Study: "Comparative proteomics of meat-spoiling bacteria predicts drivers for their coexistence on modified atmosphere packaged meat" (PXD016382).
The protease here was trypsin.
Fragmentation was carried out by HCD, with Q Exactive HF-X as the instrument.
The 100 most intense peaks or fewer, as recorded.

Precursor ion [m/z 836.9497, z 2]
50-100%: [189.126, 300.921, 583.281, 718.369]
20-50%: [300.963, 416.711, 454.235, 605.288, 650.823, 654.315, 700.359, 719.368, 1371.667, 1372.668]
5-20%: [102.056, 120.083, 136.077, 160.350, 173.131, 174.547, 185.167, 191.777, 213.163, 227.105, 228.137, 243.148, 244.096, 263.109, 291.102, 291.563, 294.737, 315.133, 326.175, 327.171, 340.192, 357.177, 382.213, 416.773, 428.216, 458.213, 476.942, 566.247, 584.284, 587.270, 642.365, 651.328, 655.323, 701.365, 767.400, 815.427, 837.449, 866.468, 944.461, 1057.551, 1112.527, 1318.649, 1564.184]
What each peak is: y2 +VA at 189.13; b4 at 327.17; b5 +M at 458.21; b6 +F at 605.29; b7 +I at 718.37; b8 +P at 815.43; b9 +E at 944.46; b10 +L at 1057.55; b13 +NEA at 1371.67; b6-18 at 587.27; b7-18 at 700.36; a3 at 228.14; NEA internal at 315.13; IPE internal at 340.19; PELN internal at 454.24; PELNE internal at 583.28; PELNEA internal at 654.32; imm E at 102.06; imm F at 120.08; PELNE internal iso1 at 584.28; PELNEA internal iso1 at 655.32; b7-18 iso1 at 701.37; b7 iso1 at 719.37; b13 iso1 at 1372.67
Call: TGPAMFIPELNEALVA
Estimated probability: 99%
Modifications: none
Molecular formula: C76H121N17O23S
Precursor error: +18.3 ppm
Backbone bonds with an ion: 9 of 15
Source protein: Extracellular electron transfer flavoprotein PplA (pplA, A0AAW9K6Z1)
Protein positions: 125-140
Taxon: Carnobacterium maltaromaticum
Termini: one end was not made by the enzyme
Residues the ladder does not order: T1-A4, N11-A13, V15-A16